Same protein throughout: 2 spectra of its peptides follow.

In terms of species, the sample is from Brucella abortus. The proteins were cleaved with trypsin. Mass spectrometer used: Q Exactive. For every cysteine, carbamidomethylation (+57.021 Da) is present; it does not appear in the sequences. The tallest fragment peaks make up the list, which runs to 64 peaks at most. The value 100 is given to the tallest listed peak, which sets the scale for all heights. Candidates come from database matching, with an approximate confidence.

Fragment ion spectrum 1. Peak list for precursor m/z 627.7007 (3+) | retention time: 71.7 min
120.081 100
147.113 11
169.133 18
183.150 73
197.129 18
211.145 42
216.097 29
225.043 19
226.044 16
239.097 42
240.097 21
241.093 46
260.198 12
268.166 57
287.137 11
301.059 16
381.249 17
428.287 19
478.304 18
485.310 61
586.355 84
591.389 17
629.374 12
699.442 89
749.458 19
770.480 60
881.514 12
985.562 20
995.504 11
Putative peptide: PIPVALTGFSQALTGPALK [99%]
Fragment assignments:
imm. F: 120.081
y1: 147.113
PV-CO internal: 169.133
a2: 183.150
PV internal: 197.129
b2: 211.145
SQ internal: 216.097
y2: 260.198
PVA internal: 268.166
SQA internal: 287.137
IPVA internal: 381.249
y4: 428.287
b5: 478.304
y5: 485.310
y6: 586.355
b6: 591.389
y7: 699.442
b8: 749.458
y8: 770.480
y9-NH3: 881.514
y10: 985.562

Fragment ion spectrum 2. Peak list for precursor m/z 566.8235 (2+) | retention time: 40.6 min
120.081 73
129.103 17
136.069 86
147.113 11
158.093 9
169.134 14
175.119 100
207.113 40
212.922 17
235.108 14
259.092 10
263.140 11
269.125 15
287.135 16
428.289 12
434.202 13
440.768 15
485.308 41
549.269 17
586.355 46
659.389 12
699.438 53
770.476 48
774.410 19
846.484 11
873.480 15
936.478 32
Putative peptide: FSQALTGPALK [99%]
Fragment assignments:
imm. F: 120.081
y1-H2O: 129.103
y1: 147.113
a2: 207.113
b2: 235.108
SQA-H2O internal: 269.125
SQA internal: 287.135
y4: 428.289
b4: 434.202
y9-H2O++: 440.768
y5: 485.308
y6: 586.355
y7: 699.438
y8: 770.476

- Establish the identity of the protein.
  Invasion associated locus B family protein (BruAb2_0649, Q577X4).

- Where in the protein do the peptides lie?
  PIPVALTGFSQALTGPALK (149-167), FSQALTGPALK (157-167).

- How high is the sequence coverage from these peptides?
  Residue count: 19 covered of 205 total (9%).